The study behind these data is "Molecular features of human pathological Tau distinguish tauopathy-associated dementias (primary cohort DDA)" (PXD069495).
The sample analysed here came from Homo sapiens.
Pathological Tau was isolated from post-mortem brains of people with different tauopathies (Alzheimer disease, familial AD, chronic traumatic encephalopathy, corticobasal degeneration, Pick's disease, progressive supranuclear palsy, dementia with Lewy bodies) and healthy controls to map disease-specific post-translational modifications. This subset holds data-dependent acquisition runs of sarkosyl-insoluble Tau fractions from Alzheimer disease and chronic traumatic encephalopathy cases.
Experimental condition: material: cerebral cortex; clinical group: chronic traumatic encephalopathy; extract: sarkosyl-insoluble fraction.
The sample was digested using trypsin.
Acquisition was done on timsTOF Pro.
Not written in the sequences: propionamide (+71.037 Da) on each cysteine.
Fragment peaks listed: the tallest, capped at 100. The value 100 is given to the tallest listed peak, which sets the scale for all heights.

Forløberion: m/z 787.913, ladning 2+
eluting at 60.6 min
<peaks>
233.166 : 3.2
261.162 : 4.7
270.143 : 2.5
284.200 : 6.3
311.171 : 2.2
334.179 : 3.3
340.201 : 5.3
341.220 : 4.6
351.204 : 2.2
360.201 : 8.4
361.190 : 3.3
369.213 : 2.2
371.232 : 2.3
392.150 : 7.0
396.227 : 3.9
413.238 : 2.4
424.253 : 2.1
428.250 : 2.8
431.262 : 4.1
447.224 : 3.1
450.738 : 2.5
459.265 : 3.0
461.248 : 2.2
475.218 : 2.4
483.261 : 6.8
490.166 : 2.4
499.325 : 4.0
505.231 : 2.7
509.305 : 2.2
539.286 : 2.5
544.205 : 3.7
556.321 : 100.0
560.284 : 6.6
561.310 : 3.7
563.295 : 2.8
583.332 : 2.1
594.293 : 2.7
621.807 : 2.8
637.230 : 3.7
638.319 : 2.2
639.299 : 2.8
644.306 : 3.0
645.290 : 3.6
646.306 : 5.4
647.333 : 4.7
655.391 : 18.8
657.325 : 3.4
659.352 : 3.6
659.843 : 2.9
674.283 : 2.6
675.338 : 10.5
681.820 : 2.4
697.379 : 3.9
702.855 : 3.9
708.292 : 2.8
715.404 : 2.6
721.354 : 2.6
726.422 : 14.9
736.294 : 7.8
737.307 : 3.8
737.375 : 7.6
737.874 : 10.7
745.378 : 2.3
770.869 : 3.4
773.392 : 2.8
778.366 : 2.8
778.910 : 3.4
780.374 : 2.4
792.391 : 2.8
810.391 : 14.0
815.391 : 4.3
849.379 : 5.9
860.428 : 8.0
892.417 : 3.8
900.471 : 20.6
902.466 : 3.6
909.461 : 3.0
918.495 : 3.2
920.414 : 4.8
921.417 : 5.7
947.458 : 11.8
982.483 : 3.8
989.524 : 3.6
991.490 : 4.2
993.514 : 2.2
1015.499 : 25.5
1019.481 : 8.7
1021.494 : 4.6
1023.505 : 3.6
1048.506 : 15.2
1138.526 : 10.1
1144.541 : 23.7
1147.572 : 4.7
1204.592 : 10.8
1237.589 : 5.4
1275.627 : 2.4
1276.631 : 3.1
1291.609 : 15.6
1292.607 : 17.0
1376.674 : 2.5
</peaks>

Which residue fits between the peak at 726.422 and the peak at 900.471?
gap=174.049; residue=cysteine (C) with propionamide; residue mass=174.046

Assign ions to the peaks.
360.201 → y(3) +ANR
459.265 → y(4) +V
556.321 → y(5) +P
655.391 → y(6) +V
726.422 → y(7) +A
900.471 → y(8) +C
450.738 → y(8)++
1015.499 → y(9) +D
1144.541 → y(10) +E
1291.609 → y(11) +F
646.306 → y(11)++
702.855 → y(12)++ +I
284.200 → b(3) +AVI
431.262 → b(4) +F
675.338 → b(6) +ED
849.379 → b(7) +C
920.414 → b(8) +A
1019.481 → b(9) +V
539.286 → y(5)-NH3
657.325 → b(6)-H2O
892.417 → a(8)
991.490 → a(9)
778.910 → prec-H2O++
233.166 → int. IF-CO
261.162 → int. IF
505.231 → int. IFED
921.417 → b(8) iso1
1292.607 → y(11) iso1

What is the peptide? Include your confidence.
1) AVIFEDCAVPVANR | 99%

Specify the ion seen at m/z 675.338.
The ion b(6) accounts for m/z 675.338: the first 6 residues (AVIFED), charge 1+.